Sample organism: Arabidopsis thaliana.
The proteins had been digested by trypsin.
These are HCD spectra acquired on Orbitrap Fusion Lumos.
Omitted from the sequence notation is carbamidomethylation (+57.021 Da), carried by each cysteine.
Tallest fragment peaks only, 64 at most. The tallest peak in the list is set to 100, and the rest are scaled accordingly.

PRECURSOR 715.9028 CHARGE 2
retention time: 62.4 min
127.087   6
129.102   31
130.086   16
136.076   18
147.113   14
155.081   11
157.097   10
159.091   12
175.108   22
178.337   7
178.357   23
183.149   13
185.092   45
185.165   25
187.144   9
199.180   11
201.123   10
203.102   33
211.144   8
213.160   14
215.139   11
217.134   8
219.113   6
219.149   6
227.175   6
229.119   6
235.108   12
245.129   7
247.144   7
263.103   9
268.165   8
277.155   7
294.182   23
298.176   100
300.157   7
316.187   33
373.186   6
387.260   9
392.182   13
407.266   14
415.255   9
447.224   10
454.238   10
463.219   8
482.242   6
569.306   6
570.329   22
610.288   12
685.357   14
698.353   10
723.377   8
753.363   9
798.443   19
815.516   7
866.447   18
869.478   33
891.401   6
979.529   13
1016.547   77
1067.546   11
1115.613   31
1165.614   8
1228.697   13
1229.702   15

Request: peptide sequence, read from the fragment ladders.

The precursor m/z of 715.9028 at charge 2+ translates to a neutral mass of 1429.791 Da.

Reading the y ions from the C-terminus, with water plus a proton (19.018) as the start:
y1 147.113: +128.095 = K
y2 294.182: +147.069 = F
y3 407.266: +113.084 = L/I
y4 570.329: +163.063 = Y
y5 685.357: +115.028 = D
y6 798.443: +113.086 = L/I
y7 869.478: +71.035 = A
y8 1016.547: +147.069 = F
y9 1115.613: +99.066 = V
y10 1228.697: +113.084 = L/I
Step from the final y ion to the whole peptide (MH+): 202.10 = maybe T + T

In the b series, reading runs from the N-terminus and begins at a proton (1.007):
b2 203.102: +202.095 = possibly A + M, or T + T (order not shown)
b3 316.187: +113.085 = L/I
b4 415.255: +99.068 = V

So far the sequence reads <202.095>LVFALDYLFK, with masses in place of the unread parts. L = Leu or Ile.

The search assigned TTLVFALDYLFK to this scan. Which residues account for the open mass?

The gap of 202.095 is TT, calculated 202.095.
Its calculated mass is 1429.786 Da, and the precursor gives 1429.791.

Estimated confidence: confident
Peaks accounted for:
mz,ion
129.102,y1-H2O
130.086,y1-NH3
136.076,immonium Y
147.113,y1
175.108,a2
185.092,b2-H2O
185.165,internal LV-CO
187.144,internal TL-CO
201.123,internal LD-CO
203.102,b2
213.160,internal LV
215.139,internal TL
219.113,internal FA
219.149,internal VF-CO
229.119,internal LD
247.144,internal VF
277.155,y2-NH3
294.182,y2
298.176,b3-H2O
300.157,internal ALD
316.187,b3
387.260,a4
392.182,internal LDY
407.266,y3
415.255,b4
447.224,internal FALD
463.219,internal ALDY
570.329,y4
685.357,y5
798.443,y6
869.478,y7
1016.547,y8
1115.613,y9
1228.697,y10
1229.702,y10 iso1